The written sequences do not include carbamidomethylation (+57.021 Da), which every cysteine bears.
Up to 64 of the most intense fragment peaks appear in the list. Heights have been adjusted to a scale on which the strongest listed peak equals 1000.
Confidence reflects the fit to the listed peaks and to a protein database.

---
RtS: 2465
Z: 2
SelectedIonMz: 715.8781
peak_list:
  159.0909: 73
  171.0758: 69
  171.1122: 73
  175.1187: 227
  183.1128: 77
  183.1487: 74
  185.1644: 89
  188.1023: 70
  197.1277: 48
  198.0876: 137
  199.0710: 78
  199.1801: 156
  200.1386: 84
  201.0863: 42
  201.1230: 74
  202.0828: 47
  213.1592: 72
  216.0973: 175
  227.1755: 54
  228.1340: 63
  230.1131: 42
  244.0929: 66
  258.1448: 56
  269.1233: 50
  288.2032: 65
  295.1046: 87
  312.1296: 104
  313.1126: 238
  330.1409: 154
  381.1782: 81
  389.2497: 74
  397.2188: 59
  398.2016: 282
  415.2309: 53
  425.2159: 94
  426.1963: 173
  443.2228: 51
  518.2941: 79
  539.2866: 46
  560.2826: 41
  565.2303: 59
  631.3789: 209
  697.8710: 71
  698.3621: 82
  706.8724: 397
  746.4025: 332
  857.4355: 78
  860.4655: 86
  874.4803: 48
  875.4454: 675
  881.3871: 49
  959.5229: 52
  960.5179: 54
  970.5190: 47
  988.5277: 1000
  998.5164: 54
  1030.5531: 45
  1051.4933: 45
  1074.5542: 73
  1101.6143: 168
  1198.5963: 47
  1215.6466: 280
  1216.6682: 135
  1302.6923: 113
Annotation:
- 175.12: y1
- 288.20: y2
- 389.25: y3
- 518.29: y4
- 631.38: y5
- 746.40: y6
- 875.45: y7
- 988.53: y8
- 1101.61: y9
- 1215.65: y10
- 1302.69: y11
- 216.10: b2
- 330.14: b3
- 443.22: b4
- 857.44: y7-H2O
- 970.52: y8-H2O
- 198.09: b2-H2O
- 199.07: b2-NH3
- 312.13: b3-H2O
- 313.11: b3-NH3
- 425.22: b4-H2O
- 426.20: b4-NH3
- 539.29: b5-NH3
- 188.10: a2
- 415.23: a4
- 706.87: precursor-H2O^2
- 199.18: internal IL-CO
- 200.14: internal NI-CO
- 202.08: internal SN
- 227.18: internal IL
- 228.13: internal NI
Putative IDs:
  QSNILEDLETLR	99%
Modifications: none
Mass error: +0.3 ppm
Explained intensity: 70%
Bonds covered: 11 of 11
Observed mass: 1429.742 Da
Order not shown by the fragments: none

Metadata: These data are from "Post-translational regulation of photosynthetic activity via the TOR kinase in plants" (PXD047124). The sample originates from Nicotiana benthamiana. Recorded for this sample: material: leaf; treatment: biotin labelling; time: 2 h; extract: streptavidin enrichment of biotinylated proteins. Proteins were digested with trypsin. The peptide ions were fragmented by HCD; the mass spectrometer was Q Exactive.